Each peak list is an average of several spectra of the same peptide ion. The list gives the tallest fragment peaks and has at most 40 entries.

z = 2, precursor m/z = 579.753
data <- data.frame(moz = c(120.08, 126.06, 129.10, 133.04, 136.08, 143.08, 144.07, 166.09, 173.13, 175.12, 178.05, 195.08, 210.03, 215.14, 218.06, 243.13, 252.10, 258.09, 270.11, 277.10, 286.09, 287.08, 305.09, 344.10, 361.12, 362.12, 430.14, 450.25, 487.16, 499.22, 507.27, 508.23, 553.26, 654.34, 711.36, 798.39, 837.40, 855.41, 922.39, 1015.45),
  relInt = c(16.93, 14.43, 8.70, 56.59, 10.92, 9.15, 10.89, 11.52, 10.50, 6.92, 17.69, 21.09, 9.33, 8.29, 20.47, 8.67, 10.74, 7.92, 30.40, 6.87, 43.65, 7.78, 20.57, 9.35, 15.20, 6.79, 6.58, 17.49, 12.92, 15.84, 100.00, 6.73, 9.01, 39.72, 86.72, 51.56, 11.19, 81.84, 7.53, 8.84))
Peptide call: [Acetyl]-TC[Carbamidomethyl]GSGFGGRAF [confident, 99%]
Chemical formula: C49H71N15O16S
Calculated monoisotopic mass: 1157.4924 Da
Share of listed intensity explained: 77%
Source protein: Keratin, type II cuticular Hb1 (KRT81, Q14533)
Location: 2-12
Organism: Homo sapiens
Assignments: immonium F = 120.08 | immonium C(cam) = 133.04 | b1 = 144.07 | y1 = 166.09 | C[Carbamidomethyl]G internal = 218.06 | b2-18 = 286.09 | C[Carbamidomethyl]GS-18 internal = 287.08 | C[Carbamidomethyl]GS internal = 305.09 | b3 = 361.12 | C[Carbamidomethyl]GSG internal = 362.12 | b4-18 = 430.14 | y4 = 450.25 | b5-18 = 487.16 | y10-18(2+) = 499.22 | y5 = 507.27 | y10(2+) = 508.23 | y6 = 654.34 | y7 = 711.36 | y8 = 798.39 | y9-18 = 837.40 | y9 = 855.41 | b9 = 922.39 | y10 = 1015.45

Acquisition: Derived from Homo sapiens. Method used for fragmentation: HCD.